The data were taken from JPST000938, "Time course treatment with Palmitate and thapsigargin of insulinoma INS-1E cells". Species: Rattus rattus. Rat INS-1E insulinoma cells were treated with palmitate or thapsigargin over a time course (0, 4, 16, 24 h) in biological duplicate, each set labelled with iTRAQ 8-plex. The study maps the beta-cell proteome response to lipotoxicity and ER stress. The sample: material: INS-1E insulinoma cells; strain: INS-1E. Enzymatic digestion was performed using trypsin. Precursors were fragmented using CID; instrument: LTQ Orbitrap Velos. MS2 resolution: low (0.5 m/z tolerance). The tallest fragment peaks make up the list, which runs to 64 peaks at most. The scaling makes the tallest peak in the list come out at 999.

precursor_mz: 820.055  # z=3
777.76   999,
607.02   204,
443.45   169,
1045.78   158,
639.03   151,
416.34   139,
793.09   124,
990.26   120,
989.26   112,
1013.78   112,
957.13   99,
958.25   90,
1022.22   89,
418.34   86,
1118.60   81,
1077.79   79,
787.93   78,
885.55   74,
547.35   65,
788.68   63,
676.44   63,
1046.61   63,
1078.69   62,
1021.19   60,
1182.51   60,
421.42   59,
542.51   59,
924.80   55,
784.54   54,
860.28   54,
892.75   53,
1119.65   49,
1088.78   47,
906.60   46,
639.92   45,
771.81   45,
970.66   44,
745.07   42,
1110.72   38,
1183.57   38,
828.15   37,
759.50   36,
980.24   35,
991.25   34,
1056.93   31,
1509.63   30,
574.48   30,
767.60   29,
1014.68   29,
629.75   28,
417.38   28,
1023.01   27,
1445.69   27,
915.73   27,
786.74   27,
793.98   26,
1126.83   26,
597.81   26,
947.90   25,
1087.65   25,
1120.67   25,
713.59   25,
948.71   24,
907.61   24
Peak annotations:
ion	m/z
y4	416.34
y7 +PRD	784.54
y8 +T	885.55
y8++	443.45
y10++ +M[+15.9949]D	574.48
y11++ +E	639.03
y13++ +PD	745.07
y17++	1021.19
b1 +[+304.2054]-L	418.34
b2 +E	547.35
b3 +E	676.44
b5 +M[+15.9949]F	970.66
b7 +PD	1182.51
b14++	1022.22
b14-NH3++	1013.78
y4 iso1	417.38
b7 iso1	1183.57
Candidate: [+304.2054]-LEEM[+15.9949]FPDEM[+15.9949]DTPRDVAAR, probability 99%
Modified residues: an iTRAQ 8-plex tag on the N-terminus, oxidation on M4 and oxidation on M9
Calculated monoisotopic mass: 2457.1459 Da
Intensity explained: 27%
Cleavages seen: 9 of 17
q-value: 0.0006
Neutral mass: 2457.143 Da